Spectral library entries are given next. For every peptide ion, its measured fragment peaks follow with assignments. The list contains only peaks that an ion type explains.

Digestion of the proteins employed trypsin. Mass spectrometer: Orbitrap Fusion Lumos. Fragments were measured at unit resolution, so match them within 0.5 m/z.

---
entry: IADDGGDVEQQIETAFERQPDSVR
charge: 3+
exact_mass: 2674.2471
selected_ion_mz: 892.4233
mass_to_charge: [185.20,300.23,361.24,573.41,644.31,653.56,701.46,717.78,774.64,829.65,838.70,857.55,902.69,958.25,967.20,1016.80,1065.19,1074.28,1102.86,1116.67,1131.36,1179.80,1188.84,1237.49,1246.32,1251.31,1272.86,1281.84,1288.67,1417.81,1530.85]
I: [7,4,15,6,6,13,6,6,17,8,22,5,43,16,78,70,7,30,39,5,96,10,56,15,100,4,13,67,9,7,4]
label: ["b2","b3","y3","y5","b7","y11++","y6","y12++","y13++","y14-H2O++","y14++","y7","y15++","y16-H2O++","y16++","y17++","y18-H2O++","y18++","y19++","y9-NH3","y20++","y21-H2O++","y21++","y22-H2O++ or y22-NH3++","y22++","b23++","y23-H2O++","y23++","y11-NH3","y12-NH3","y13-NH3"]
Posterior probability: 0.99

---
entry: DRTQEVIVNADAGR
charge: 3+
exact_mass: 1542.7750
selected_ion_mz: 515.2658
mass_to_charge: [315.70,342.85,365.36,418.23,489.33,501.27,509.32,586.28,603.29,630.30,685.33,701.42,702.42,729.38,815.42,842.44,941.57]
I: [7,10,15,21,21,9,10,14,87,67,14,11,62,100,34,95,12]
label: ["b5++","y7-H2O++","b6++","y4","y5","b4","prec-H2O+++","y11++ or y6-NH3","y6","b5","b13++ or y7-NH3","a6","y7","b6","y8","b7","b8"]
Posterior probability: 0.99

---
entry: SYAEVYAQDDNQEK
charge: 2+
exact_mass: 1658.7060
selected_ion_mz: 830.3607
mass_to_charge: [223.13,251.15,322.16,387.26,423.29,433.23,451.22,518.33,522.30,532.29,550.36,633.30,713.37,730.26,748.34,778.10,858.44,859.39,876.40,930.38,947.46,1093.50,1110.51,1192.66,1209.60,1320.75,1338.63,1409.70]
I: [17,18,17,3,5,8,20,11,3,5,7,13,4,4,18,30,6,15,22,7,60,12,100,4,36,4,16,14]
label: ["a2","b2","b3","y3-NH3","a4","b4-H2O","b4","y4","a5","b5-H2O","b5","y5","b6","y6-H2O","y6","y13-H2O++","y7-H2O","y7-NH3","y7","y8-NH3","y8","y9-NH3","y9","y10-NH3","y10","y11-H2O","y11","y12"]
Posterior probability: 0.99